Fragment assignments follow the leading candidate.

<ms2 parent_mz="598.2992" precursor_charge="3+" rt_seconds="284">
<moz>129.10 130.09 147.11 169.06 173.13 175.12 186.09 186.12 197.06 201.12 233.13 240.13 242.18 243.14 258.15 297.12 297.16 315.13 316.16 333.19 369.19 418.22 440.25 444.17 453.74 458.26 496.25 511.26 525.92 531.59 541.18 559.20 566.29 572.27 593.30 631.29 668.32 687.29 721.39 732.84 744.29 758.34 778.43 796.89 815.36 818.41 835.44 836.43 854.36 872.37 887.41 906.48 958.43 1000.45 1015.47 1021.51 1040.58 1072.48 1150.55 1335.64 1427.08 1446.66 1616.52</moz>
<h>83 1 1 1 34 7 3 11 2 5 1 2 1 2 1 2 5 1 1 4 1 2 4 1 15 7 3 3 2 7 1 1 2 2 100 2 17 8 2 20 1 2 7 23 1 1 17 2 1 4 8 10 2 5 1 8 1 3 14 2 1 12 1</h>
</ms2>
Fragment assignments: y1 +R = 175.12; y3 +SA = 333.19; y4 +Y = 496.25; y5 +P = 593.30; y5++ = 297.16; y6 +K = 721.39; y7 +G = 778.43; y8 +G = 835.44; y8++ = 418.22; y9 +A = 906.48; y9++ = 453.74; y10 +D = 1021.51; y10++ = 511.26; y11 +E = 1150.55; y13 +GQ = 1335.64; y13++ = 668.32; y14++ +E = 732.84; y15++ +K = 796.89; y15+++ = 531.59; b2 +SL = 201.12; b4 +KE = 458.26; b5++ +G = 258.15; b8 +QED = 887.41; b10 +AG = 1015.47; y3-NH3 = 316.16; y8-NH3 = 818.41; y12-NH3++ = 631.29; y14-H2O = 1446.66; b4-H2O = 440.25; a2 = 173.13; int. GQ = 186.09; int. GK = 186.12; int. LK = 242.18; int. GGK = 243.14; int. EGQ-H2O = 297.12; int. EGQ = 315.13; int. EGQE = 444.17
Likeliest peptide: SLKEGQEDAGGKPYSAR
Probability: 99%
Other possibilities: none
Elemental formula: C75H121N23O28
Calculated mass: 1791.8751 Da
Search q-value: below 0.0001
Species: Sordaria macrospora
Order not fixed by the main ion series: S1-L2, S15-A16

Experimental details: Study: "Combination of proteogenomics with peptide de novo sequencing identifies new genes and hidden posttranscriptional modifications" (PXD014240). In terms of species, the sample is from Sordaria macrospora. Digest: trypsin.